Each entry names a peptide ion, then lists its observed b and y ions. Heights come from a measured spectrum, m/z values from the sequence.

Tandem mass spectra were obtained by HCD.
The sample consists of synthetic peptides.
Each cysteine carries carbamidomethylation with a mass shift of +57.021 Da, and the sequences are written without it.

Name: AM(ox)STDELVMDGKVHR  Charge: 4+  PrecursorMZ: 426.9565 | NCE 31
  [175.119, 373] = y1
  [219.080, 176] = b2
  [270.174, 39] = y4^2
  [298.685, 313] = y5^2
  [306.112, 55] = b3
  [312.178, 175] = y2
  [356.198, 385] = y6^2
  [407.159, 24] = b4
  [411.246, 322] = y3
  [421.719, 1000] = y7^2
  [471.253, 747] = y8^2
  [522.186, 143] = b5
  [527.795, 123] = y9^2
  [539.341, 55] = y4
  [596.363, 277] = y5
  [651.229, 152] = b6
  [711.390, 417] = y6
  [764.313, 45] = b7
  [842.430, 180] = y7

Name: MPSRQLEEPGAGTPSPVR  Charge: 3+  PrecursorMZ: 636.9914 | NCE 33
  [175.119, 385] = y1
  [186.124, 81] = y3^2
  [278.166, 124] = y5^2
  [371.240, 137] = y3
  [469.756, 232] = y10^2
  [472.234, 82] = b4
  [486.234, 130] = b8^2
  [555.325, 1000] = y5
  [563.271, 68] = b10^2
  [598.790, 61] = b11^2
  [598.799, 61] = y12^2
  [656.373, 103] = y6
  [713.394, 623] = y7
  [784.431, 282] = y8
  [840.937, 164] = y16^2
  [841.453, 516] = y9
  [842.419, 453] = b7
  [889.463, 237] = y17^2
  [938.505, 443] = y10
  [971.461, 704] = b8
  [1067.548, 94] = y11

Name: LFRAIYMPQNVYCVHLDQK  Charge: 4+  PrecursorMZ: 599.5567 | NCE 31
  [147.113, 89] = y1
  [214.119, 64] = y5^3
  [261.160, 12] = b2
  [275.171, 261] = y2
  [301.195, 13] = b5^2
  [320.674, 14] = y5^2
  [382.726, 31] = b6^2
  [390.198, 122] = y3
  [417.261, 56] = b3
  [448.247, 15] = b7^2
  [450.224, 31] = y7^2
  [488.298, 63] = b4
  [496.773, 10] = b8^2
  [500.914, 417] = y12^3
  [503.282, 139] = y4
  [531.755, 157] = y8^2
  [581.290, 54] = y9^2
  [601.382, 258] = b5
  [617.824, 10] = b10^2
  [638.311, 124] = y10^2
  [640.341, 223] = y5
  [660.322, 12] = y16^3
  [702.340, 53] = y11^2
  [712.356, 30] = y17^3
  [739.410, 110] = y6
  [750.867, 423] = y12^2
  [764.445, 1000] = b6
  [895.486, 779] = b7
  [899.440, 160] = y7
  [1062.504, 290] = y8
  [1161.572, 43] = y9
  [1275.615, 98] = y10

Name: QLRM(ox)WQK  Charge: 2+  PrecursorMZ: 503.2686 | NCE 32
  [147.113, 1000] = y1
  [242.150, 54] = b2
  [275.171, 65] = y2
  [430.216, 67] = b6^2
  [731.366, 86] = b5
  [859.424, 302] = b6

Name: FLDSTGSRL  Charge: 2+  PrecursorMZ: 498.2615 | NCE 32
  [132.102, 26] = y1
  [261.160, 127] = b2
  [288.203, 11] = y2
  [376.187, 66] = b3
  [432.257, 172] = y4
  [533.304, 157] = y5
  [620.336, 539] = y6
  [735.363, 1000] = y7
  [848.447, 197] = y8

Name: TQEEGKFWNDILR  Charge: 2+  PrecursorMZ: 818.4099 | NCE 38
  [175.119, 449] = y1
  [230.114, 846] = b2
  [288.203, 124] = y2
  [359.156, 246] = b3
  [401.287, 600] = y3
  [488.199, 37] = b4
  [516.314, 125] = y4
  [545.220, 9] = b5
  [546.303, 31] = y8^2
  [574.814, 23] = y9^2
  [630.357, 327] = y5
  [639.336, 9] = y10^2
  [673.315, 19] = b6
  [703.857, 28] = y11^2
  [767.886, 8] = y12^2
  [816.436, 700] = y6
  [820.384, 48] = b7
  [963.505, 1000] = y7
  [1091.600, 157] = y8
  [1148.621, 544] = y9
  [1277.664, 283] = y10
  [1406.706, 312] = y11

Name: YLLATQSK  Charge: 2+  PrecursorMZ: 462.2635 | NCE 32
  [147.113, 110] = y1
  [234.145, 130] = y2
  [277.155, 303] = b2
  [362.203, 71] = y3
  [390.239, 19] = b3
  [463.251, 227] = y4
  [534.288, 428] = y5
  [647.372, 1000] = y6
  [760.456, 152] = y7

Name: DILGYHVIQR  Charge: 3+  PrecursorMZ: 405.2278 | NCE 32
  [175.119, 389] = y1
  [229.118, 201] = b2
  [303.178, 140] = y2
  [326.698, 1000] = y5^2
  [399.224, 35] = b4
  [399.711, 17] = b7^2
  [408.230, 177] = y6^2
  [416.262, 649] = y3
  [436.741, 466] = y7^2
  [493.283, 470] = y8^2
  [515.330, 913] = y4
  [652.389, 454] = y5
  [815.452, 87] = y6
  [872.474, 138] = y7

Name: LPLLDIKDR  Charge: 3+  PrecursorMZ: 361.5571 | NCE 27
  [175.119, 311] = y1
  [211.144, 487] = b2
  [266.166, 1000] = y4^2
  [290.146, 179] = y2
  [380.222, 300] = y6^2
  [418.241, 407] = y3
  [436.764, 421] = y7^2
  [485.290, 908] = y8^2
  [531.325, 216] = y4
  [646.352, 437] = y5
  [759.436, 568] = y6
  [872.520, 126] = y7

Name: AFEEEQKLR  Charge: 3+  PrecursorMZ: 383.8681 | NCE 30
  [175.119, 820] = y1
  [208.653, 35] = y3^2
  [219.113, 263] = b2
  [272.682, 102] = y4^2
  [288.203, 970] = y2
  [337.203, 120] = y5^2
  [401.725, 475] = y6^2
  [416.298, 817] = y3
  [466.246, 833] = y7^2
  [539.780, 532] = y8^2
  [544.357, 766] = y4
  [673.399, 1000] = y5
  [802.442, 862] = y6
  [931.484, 273] = y7

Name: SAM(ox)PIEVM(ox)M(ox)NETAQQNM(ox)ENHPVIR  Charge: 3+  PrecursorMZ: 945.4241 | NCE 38
  [159.076, 184] = b2
  [175.119, 276] = y1
  [288.203, 110] = y2
  [306.112, 167] = b3
  [311.195, 15] = y5^2
  [387.271, 65] = y3
  [403.165, 28] = b4
  [484.324, 1000] = y4
  [506.256, 15] = y8^2
  [516.249, 16] = b5
  [621.383, 239] = y5
  [735.426, 168] = y6
  [864.469, 123] = y7
  [1011.504, 29] = y8
  [1125.547, 52] = y9
  [1253.606, 41] = y10
  [1381.664, 40] = y11
  [1452.701, 29] = y12
  [1553.749, 28] = y13

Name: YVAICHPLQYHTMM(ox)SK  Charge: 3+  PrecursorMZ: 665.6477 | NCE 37
  [147.113, 97] = y1
  [234.145, 263] = y2
  [263.139, 1000] = b2
  [334.176, 391] = b3
  [381.180, 113] = y3
  [512.221, 187] = y4
  [521.228, 33] = y8^2
  [577.770, 55] = y9^2
  [613.268, 264] = y5
  [626.297, 254] = y10^2
  [694.826, 103] = y11^2
  [750.327, 230] = y6
  [774.841, 80] = y12^2
  [831.383, 80] = y13^2
  [866.902, 165] = y14^2
  [913.391, 168] = y7
  [1041.449, 101] = y8
  [1082.545, 66] = b9
  [1154.533, 71] = y9
  [1251.586, 475] = y10
  [1388.645, 40] = y11

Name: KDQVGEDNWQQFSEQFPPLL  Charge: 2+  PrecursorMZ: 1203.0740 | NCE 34
  [132.102, 2] = y1
  [244.129, 12] = b2
  [245.186, 24] = y2
  [342.239, 160] = y3
  [372.188, 11] = b3
  [439.292, 1000] = y4
  [471.256, 22] = b4
  [528.278, 5] = b5
  [586.360, 27] = y5
  [600.768, 3] = b10^2
  [657.320, 15] = b6
  [664.797, 7] = b11^2
  [738.331, 5] = b12^2
  [772.347, 20] = b7
  [846.368, 4] = b14^2
  [886.390, 14] = b8
  [910.398, 2] = b15^2
  [983.932, 5] = b16^2
  [1072.469, 17] = b9
  [1200.528, 15] = b10
  [1328.587, 6] = b11
  [1475.655, 4] = b12